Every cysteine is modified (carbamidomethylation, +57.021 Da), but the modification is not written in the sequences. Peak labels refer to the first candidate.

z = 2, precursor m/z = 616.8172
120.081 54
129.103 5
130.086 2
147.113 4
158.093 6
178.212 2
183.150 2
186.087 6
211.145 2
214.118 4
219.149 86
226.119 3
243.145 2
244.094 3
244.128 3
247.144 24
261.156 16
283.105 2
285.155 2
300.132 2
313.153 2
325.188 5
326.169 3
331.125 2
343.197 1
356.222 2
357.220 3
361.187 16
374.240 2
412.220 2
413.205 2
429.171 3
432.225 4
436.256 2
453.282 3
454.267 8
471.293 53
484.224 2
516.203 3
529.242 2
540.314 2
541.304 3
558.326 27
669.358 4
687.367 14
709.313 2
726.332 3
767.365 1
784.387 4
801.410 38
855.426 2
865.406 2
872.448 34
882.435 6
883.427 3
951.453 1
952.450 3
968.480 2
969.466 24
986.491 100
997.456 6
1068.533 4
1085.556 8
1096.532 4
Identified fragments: 986.49 -> y9; 219.15 -> a2; 120.08 -> Imm-F; 471.29 -> y4; 801.41 -> y7; 872.45 -> y8; 558.33 -> y5; 247.14 -> b2; 969.47 -> y9-NH3; 361.19 -> b3; 261.16 -> y2; 687.37 -> y6; 1085.56 -> y10; 454.27 -> y4-NH3; 158.09 -> int(NA-CO); 186.09 -> int(NA); 325.19 -> int(PLN); 129.10 -> y1-H2O; 669.36 -> y6-H2O; 784.39 -> y7-NH3; 147.11 -> y1; 214.12 -> int(VN); 432.23 -> b4; 1068.53 -> y10-NH3; 244.09 -> int(NE); 453.28 -> y4-H2O; 244.13 -> y2-NH3; 429.17 -> int(NANE); 541.30 -> y5-NH3; 300.13 -> int(NAN); 968.48 -> y9-H2O; 374.24 -> y3; 331.13 -> int(NES); 211.15 -> int(PL); 855.43 -> y8-NH3; 412.22 -> int(SPLN); 540.31 -> y5-H2O; 285.16 -> int(VNA); 130.09 -> y1-NH3; 183.15 -> int(PL-CO); 243.15 -> y2-H2O; 529.24 -> b5-NH3
Candidate peptides: {"FVNANESPLNK": "99%"}
Mods: none
Formula: C54H85N15O18
Backbone bonds with an ion: 10 of 10

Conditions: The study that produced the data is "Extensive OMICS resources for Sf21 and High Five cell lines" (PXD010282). Species listed for the study: Spodoptera frugiperda and Trichoplusia ni. Sample details: strain: High Five; material: cells; extract: tryptic peptides, high pH reversed-phase prefractionated; method: MaxQuant Andromeda peak list, HCD FTMS. The digest was prepared with trypsin. Where isotope peaks gave a fragment's charge, it was converted to its singly charged m/z.